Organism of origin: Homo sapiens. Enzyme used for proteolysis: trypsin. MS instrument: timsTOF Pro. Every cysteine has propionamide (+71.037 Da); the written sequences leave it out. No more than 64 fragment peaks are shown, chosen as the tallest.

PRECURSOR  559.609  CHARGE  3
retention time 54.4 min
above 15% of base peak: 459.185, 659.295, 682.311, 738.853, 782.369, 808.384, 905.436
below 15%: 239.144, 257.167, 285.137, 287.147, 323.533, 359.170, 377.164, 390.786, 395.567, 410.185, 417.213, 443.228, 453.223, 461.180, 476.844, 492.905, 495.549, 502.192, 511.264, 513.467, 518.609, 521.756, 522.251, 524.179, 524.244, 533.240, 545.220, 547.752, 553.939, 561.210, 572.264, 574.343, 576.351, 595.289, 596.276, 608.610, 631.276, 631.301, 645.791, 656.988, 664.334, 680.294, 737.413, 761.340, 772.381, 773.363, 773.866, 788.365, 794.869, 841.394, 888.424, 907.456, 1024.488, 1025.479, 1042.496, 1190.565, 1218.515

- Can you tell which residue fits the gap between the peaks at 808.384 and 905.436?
  The gap comes to 97.052. The residue that fits is proline (P), residue mass 97.053.

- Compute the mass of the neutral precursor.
  1675.805 Da [(m/z − 1.00728) × 3].

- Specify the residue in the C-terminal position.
  K, lysine.

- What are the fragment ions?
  {"y7": 808.384, "y8 +P": 905.436, "y8^2": 453.223, "y9 +H": 1042.496, "y9^2": 521.756, "y10^2 +F": 595.289, "y11^2 +C": 682.311, "y12^2 +L": 738.853, "y12^3": 492.905, "y13^2 +S": 782.369, "b6": 772.381, "y9-H2O": 1024.488, "y9-NH3": 1025.479, "y13-H2O^2": 773.363, "prec-NH3^3": 553.939, "FH internal": 285.137, "CFH internal": 459.185, "LCFH internal": 572.264, "PPGYSE internal": 631.276, "y13-H2O^2 iso1": 773.866}

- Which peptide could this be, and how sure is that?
  LSLCFHPPGYSEQK
Match probability: 99%